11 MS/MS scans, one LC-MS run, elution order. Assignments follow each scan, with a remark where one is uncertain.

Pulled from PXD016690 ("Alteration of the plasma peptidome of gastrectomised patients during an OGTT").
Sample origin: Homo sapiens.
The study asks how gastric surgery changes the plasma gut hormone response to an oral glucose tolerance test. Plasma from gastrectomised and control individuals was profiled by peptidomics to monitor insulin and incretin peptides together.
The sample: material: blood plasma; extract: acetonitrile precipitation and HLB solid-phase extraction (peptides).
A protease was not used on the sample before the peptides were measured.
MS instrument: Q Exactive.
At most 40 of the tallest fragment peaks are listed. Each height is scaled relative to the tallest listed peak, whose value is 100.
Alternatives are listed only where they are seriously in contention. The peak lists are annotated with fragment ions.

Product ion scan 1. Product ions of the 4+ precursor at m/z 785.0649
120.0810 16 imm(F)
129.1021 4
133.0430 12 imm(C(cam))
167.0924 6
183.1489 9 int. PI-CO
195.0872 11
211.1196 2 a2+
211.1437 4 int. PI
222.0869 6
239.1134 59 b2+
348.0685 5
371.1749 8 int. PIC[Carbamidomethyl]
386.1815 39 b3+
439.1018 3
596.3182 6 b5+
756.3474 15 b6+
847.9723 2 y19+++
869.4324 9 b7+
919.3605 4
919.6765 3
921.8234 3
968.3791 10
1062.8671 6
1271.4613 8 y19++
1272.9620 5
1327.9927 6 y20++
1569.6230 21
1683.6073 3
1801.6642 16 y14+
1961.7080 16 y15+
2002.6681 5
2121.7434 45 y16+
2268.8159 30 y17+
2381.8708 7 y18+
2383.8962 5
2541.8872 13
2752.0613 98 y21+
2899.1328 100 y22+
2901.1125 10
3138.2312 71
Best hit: THFPIC[Carbamidomethyl]IFC[Carbamidomethyl]C[Carbamidomethyl]GC[Carbamidomethyl]C[Carbamidomethyl]HRSKC[Carbamidomethyl]GMC[Carbamidomethyl]C[Carbamidomethyl]KT
Assignment confidence: 90%
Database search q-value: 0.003

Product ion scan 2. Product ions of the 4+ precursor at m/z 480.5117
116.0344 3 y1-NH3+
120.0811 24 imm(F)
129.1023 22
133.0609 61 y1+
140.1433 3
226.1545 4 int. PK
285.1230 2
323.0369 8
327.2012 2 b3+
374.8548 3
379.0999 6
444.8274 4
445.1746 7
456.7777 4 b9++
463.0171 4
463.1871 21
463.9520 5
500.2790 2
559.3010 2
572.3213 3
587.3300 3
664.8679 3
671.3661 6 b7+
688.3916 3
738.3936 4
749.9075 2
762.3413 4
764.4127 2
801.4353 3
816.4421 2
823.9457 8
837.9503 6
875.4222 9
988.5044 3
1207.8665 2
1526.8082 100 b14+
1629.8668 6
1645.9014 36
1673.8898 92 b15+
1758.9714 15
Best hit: TPKGSSLKIEERAEFLN
Assignment confidence: 90%
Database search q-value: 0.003

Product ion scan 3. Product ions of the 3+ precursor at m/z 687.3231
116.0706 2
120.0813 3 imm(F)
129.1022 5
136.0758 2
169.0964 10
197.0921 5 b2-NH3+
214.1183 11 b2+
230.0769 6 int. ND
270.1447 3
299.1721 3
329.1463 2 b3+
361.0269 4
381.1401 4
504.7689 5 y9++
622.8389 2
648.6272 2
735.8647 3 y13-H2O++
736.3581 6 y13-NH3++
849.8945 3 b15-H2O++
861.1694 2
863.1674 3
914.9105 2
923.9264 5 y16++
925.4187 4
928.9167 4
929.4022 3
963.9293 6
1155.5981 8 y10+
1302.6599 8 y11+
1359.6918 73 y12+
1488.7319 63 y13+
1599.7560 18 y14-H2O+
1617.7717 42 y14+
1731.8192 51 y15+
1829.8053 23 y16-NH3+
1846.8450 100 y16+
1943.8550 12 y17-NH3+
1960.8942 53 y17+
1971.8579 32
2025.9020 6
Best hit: VNDNEEGFFSARGHRPLD
Assignment confidence: 99%
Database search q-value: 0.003

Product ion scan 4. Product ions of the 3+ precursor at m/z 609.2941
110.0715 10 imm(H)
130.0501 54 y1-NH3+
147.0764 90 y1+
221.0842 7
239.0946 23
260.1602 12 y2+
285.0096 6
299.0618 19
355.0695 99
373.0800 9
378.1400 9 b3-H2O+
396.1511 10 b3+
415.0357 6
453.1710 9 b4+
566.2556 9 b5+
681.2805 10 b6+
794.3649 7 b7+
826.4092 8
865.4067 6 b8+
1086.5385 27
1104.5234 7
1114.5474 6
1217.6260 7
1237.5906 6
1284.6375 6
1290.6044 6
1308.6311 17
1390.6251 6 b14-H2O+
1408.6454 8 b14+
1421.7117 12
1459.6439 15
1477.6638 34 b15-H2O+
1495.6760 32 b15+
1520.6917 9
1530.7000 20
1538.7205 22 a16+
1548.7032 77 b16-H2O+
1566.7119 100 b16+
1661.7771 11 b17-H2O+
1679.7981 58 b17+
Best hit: EEHGIDLAGSDRGASALQ
Assignment confidence: 99%
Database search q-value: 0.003

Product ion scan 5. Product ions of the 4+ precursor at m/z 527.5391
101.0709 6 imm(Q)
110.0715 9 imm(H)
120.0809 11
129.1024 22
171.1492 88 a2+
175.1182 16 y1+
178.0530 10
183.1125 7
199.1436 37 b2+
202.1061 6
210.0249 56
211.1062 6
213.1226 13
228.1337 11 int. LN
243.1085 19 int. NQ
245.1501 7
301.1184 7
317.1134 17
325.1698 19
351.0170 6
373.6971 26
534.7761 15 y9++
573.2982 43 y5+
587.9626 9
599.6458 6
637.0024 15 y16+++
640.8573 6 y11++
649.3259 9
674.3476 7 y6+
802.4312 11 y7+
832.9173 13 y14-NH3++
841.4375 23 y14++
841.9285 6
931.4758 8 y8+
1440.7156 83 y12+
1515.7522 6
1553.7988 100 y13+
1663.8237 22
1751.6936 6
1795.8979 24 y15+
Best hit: VVLNQLC[Carbamidomethyl]VLHEKTPVSDR
Assignment confidence: 99%
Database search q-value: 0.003

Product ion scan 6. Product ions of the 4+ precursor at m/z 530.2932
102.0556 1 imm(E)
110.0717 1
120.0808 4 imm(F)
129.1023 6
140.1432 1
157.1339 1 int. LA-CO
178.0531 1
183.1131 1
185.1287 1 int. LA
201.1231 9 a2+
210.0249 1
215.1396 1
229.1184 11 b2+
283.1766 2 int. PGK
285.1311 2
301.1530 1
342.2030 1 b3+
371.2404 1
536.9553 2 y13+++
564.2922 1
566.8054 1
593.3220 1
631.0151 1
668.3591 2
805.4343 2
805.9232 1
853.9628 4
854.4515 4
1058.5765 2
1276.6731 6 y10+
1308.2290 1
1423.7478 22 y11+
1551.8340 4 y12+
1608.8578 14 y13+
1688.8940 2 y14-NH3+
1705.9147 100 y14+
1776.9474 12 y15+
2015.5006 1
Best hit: VELAPGKFQLVAENRRYQ
Assignment confidence: 90%
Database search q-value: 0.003

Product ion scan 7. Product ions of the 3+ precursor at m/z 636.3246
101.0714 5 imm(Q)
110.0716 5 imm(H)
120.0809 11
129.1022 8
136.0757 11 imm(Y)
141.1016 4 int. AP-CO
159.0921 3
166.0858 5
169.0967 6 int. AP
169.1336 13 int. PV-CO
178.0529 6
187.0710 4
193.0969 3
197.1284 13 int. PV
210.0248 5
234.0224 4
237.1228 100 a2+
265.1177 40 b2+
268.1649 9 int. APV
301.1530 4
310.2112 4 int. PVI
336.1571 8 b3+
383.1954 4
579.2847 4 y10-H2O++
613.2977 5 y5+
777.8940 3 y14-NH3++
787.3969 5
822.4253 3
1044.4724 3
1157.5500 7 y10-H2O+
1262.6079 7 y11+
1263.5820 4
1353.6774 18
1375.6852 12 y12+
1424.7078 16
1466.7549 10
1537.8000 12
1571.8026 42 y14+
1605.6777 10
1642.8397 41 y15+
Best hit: TYAPVISAEKAYHEQLS
Assignment confidence: 90%
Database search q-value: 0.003

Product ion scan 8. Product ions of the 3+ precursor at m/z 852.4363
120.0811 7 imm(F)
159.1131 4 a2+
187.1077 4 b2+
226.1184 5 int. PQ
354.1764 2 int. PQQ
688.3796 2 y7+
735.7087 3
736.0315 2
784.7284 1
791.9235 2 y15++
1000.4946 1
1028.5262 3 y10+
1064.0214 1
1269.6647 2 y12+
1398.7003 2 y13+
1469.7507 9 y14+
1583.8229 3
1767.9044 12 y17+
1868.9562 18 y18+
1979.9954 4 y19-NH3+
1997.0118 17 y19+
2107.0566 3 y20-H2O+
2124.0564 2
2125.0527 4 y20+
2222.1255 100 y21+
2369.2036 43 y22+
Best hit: SVFPQQTGQLAELQPQDRAGARAS
Assignment confidence: 99%
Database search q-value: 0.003

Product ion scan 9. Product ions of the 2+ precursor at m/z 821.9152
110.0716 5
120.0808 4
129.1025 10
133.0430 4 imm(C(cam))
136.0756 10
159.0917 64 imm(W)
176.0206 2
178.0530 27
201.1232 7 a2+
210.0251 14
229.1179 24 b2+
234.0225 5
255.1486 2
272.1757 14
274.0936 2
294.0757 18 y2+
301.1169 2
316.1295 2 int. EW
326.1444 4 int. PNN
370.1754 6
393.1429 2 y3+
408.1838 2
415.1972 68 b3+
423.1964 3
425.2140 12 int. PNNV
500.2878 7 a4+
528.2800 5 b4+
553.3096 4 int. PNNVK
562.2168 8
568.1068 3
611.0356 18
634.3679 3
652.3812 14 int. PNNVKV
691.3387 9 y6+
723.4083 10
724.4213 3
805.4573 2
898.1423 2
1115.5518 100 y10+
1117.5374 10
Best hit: VEWIPNNVKVAVC[Carbamidomethyl]D
Assignment confidence: 90%
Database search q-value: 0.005

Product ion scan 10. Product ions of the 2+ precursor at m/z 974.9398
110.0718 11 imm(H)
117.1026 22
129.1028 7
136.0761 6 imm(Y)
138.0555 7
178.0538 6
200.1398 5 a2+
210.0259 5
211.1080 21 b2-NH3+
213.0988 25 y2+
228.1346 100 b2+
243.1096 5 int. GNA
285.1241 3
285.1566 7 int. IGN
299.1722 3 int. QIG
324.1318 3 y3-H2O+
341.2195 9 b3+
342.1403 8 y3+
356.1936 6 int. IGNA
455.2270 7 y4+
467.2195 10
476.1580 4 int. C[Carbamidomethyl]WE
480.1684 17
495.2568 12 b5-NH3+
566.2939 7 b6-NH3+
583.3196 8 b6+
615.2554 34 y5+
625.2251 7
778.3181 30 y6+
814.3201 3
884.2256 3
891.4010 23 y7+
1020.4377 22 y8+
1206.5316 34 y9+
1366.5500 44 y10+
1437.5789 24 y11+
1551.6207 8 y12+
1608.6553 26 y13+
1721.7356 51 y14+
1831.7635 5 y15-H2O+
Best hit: VQIGNAC[Carbamidomethyl]WELYC[Carbamidomethyl]LEHG
Assignment confidence: 99%
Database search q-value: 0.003

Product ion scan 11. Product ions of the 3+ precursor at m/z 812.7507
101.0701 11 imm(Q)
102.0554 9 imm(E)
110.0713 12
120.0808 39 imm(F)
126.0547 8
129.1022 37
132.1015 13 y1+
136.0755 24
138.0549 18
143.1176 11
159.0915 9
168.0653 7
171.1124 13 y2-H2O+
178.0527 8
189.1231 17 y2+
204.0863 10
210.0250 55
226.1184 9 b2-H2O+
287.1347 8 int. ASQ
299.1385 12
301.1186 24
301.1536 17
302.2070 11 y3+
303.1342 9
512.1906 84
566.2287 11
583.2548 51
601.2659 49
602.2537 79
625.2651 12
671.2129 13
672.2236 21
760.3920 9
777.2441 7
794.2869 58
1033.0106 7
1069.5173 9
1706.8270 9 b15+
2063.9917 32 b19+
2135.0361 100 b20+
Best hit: DKETC[Carbamidomethyl]FAEEGKKLVAASQAALGL
Assignment confidence: 60%